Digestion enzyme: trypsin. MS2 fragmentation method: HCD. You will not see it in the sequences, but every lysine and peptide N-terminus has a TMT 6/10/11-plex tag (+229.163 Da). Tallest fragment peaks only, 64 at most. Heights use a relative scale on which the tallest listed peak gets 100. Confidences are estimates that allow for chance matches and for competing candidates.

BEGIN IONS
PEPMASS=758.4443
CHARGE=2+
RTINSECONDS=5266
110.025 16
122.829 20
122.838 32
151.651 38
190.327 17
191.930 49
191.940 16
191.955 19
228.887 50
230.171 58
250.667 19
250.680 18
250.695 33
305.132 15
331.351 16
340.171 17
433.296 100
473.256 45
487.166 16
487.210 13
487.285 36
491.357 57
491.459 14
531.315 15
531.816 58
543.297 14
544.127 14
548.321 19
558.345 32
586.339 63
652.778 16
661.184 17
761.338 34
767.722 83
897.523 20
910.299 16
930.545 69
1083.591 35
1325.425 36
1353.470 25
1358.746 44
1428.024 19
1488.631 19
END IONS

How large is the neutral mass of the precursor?
1514.874 Da. Working: subtract the proton mass 1.00728 from the m/z, then multiply by 2.

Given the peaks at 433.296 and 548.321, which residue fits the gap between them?
Subtraction gives 115.025, which matches the residue mass of asparagine (N) with deamidation (115.027).

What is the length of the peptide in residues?
10 residues.

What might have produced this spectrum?
1) DQLPLTAN[+0.9840]GK | very strong

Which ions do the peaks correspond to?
{"intact tag": 230.171, "y(2)": 433.296, "b(2)": 473.256, "y(3)": 548.321, "a(3)": 558.345, "b(3)": 586.339, "b(6)": 897.523, "y(7)": 930.545, "b(8)": 1083.591}

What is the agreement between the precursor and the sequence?
Taking 758.4428 as the calculated m/z, the error equals +2.0 ppm.

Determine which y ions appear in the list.
y2, y3 and y7.

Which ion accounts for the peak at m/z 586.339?
Peak at m/z 586.339, assigned b(3): the first 3 residues (DQL), charge 1+.

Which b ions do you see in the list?
b2, b3, b6 and b8.